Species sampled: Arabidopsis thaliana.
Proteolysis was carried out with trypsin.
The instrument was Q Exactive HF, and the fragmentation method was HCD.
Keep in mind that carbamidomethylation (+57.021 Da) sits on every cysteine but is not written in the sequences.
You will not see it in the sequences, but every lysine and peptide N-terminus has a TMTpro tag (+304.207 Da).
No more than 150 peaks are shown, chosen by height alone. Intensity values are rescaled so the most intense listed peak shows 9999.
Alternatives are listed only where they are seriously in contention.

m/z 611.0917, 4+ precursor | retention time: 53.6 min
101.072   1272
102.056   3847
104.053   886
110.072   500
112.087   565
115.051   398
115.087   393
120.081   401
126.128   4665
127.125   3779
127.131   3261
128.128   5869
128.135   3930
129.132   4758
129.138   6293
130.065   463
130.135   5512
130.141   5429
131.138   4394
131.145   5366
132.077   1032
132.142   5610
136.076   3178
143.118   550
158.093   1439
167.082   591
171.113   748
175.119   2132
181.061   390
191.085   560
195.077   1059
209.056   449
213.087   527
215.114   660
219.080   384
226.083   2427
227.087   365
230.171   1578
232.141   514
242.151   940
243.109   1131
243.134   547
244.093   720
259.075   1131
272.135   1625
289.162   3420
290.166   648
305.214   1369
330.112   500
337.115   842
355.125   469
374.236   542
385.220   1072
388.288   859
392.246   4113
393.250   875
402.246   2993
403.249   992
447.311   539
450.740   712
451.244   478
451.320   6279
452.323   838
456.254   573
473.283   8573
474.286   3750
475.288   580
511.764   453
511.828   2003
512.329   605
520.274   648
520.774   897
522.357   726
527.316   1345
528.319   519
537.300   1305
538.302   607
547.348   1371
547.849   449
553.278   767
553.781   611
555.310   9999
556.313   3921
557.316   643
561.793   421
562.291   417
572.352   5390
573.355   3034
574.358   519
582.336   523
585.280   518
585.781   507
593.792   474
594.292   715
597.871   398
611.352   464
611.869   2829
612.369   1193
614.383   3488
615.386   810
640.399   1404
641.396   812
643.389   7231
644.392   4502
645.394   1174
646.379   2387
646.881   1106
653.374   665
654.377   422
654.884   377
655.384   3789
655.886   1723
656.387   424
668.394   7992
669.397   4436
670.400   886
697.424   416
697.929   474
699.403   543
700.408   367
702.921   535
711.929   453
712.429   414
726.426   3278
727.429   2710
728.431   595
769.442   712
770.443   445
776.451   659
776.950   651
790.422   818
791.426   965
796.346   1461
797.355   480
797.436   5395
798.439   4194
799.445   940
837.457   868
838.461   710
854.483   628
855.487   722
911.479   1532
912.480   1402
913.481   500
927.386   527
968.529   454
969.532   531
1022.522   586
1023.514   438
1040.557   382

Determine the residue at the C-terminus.
K (lysine).

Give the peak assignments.
102.056 immonium E, 104.053 immonium M, 126.128 tag reporter, 127.125 tag reporter, 127.131 tag reporter, 128.128 tag reporter, 128.135 tag reporter, 129.132 tag reporter, 129.138 tag reporter, 130.135 tag reporter, 130.141 tag reporter, 131.138 tag reporter, 131.145 tag reporter, 132.142 tag reporter, 136.076 immonium Y, 305.214 intact tag, 447.311 b3(2+), 451.320 y1, 452.323 y1 M+1, 511.828 b4(2+), 512.329 b4(2+) M+1, 547.348 b5(2+), 547.849 b5(2+) M+1, 614.383 y2, 615.386 y2 M+1, 646.379 b7-18(2+), 646.881 b7-18(2+) M+1, 655.384 b7(2+), 655.886 b7(2+) M+1, 656.387 b7(2+) M+2, 697.424 y3-64, 702.921 b8-18(2+), 711.929 b8(2+), 712.429 b8(2+) M+1, 776.451 b9(2+), 776.950 b9(2+) M+1

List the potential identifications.
1. KGVEAESIEEM[Oxidation]YK, 0.99
Probably co-isolated: SYLENQM[Oxidation]AVALGGR, 3+, precursor 610.32. Ions: 175.119 y1, 232.141 y2, 289.162 y3, 402.246 y4, 473.283 y5, 555.310 b2, 572.352 y6, 643.389 y7, 668.394 b3, 790.422 y8, 797.436 b4, 911.479 b5